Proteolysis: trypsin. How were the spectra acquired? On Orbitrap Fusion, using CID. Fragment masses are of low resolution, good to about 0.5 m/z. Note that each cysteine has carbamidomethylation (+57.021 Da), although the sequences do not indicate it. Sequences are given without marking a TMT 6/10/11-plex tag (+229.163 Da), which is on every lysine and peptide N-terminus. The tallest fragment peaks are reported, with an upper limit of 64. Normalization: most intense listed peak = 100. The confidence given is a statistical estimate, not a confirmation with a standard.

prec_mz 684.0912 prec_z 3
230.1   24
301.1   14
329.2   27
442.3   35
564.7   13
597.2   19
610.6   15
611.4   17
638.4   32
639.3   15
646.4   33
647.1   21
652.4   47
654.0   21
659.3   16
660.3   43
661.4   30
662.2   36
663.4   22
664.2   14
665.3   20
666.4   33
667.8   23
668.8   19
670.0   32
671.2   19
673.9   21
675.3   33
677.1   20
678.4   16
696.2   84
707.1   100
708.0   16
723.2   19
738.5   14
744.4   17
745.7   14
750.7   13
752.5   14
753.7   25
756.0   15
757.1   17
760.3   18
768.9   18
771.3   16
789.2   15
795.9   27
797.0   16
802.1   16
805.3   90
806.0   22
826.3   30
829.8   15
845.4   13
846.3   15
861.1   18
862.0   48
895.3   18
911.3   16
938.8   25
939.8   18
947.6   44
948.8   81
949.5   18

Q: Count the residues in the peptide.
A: Number of residues: 14.

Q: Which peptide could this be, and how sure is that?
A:
  VLPVPQKAVPYPQR | 99%

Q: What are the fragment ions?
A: 660.3 (y5), 707.1 (y10^2+), 805.3 (y12^2+ +PV), 862.0 (y13^2+ +L), 329.2 (b1 +V), 442.3 (b2 +L), 638.4 (b4 +PV), 646.4 (b8^2+), 696.2 (b9^2+ +V), 744.4 (b10^2+ +P), 826.3 (b11^2+ +Y), 938.8 (b13^2+ +PQ), 301.1 (a1), 678.4 (p-H2O^3+), 639.3 (b4 M+1)

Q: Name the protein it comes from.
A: Beta-casein (CSN2, P02666, Bos taurus), residues 185 to 198.

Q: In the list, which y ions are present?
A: y5, y10, y12 and y13.

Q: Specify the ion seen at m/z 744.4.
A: Ion: b10^2+. m/z: 744.4. Corresponds to the first 10 residues (VLPVPQKAVP), charge 2+.